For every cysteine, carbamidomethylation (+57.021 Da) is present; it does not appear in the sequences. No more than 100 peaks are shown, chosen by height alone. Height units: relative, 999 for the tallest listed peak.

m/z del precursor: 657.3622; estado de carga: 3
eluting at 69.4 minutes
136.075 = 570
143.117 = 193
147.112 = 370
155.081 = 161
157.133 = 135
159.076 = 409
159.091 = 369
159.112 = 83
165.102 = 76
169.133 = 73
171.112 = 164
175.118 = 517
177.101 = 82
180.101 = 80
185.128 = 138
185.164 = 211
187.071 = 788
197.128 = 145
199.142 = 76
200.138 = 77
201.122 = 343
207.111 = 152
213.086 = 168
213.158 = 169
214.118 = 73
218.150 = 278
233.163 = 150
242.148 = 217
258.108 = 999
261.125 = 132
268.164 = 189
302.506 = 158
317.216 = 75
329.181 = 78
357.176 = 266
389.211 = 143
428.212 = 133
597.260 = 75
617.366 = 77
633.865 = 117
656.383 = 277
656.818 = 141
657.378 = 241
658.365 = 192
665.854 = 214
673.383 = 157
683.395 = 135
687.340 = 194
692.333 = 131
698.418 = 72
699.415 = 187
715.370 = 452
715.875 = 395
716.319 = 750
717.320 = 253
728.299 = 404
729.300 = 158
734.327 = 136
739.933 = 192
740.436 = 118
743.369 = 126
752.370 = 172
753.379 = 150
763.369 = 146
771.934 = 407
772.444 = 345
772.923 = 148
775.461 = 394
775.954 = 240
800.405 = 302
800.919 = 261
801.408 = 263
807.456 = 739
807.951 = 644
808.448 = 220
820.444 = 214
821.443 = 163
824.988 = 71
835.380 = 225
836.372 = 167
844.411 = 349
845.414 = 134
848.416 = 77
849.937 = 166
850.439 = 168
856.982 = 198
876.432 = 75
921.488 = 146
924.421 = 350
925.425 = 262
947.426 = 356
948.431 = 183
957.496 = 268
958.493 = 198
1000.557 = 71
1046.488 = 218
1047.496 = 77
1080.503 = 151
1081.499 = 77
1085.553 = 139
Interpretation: DAAVALVTPLRDGM(ox)NLVAK [0.90]
Error: -1.0 ppm; Bonds covered: 8 of 18; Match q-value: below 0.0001; Precursor neutral mass: 1969.065 Da
Labelled peaks: 147.112 -> y1; 218.150 -> y2; 317.216 -> y3; 159.112 -> y3^2; 665.854 -> y12^2; 771.934 -> y14^2; 807.456 -> y15^2; 856.982 -> y16^2; 187.071 -> b2; 258.108 -> b3; 357.176 -> b4; 428.212 -> b5; 200.138 -> y2-H2O; 201.122 -> y2-NH3; 739.933 -> y14-CH4SO^2; 824.988 -> y16-CH4SO^2; 159.076 -> a2; 329.181 -> a4; 242.148 -> int. AAV; 740.436 -> y14-CH4SO^2 13C; 807.951 -> y15^2 13C; 808.448 -> y15^2 13C2

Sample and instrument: In terms of species, the sample is from Nasonia vitripennis. Proteolysis: trypsin. Run on Q Exactive HF.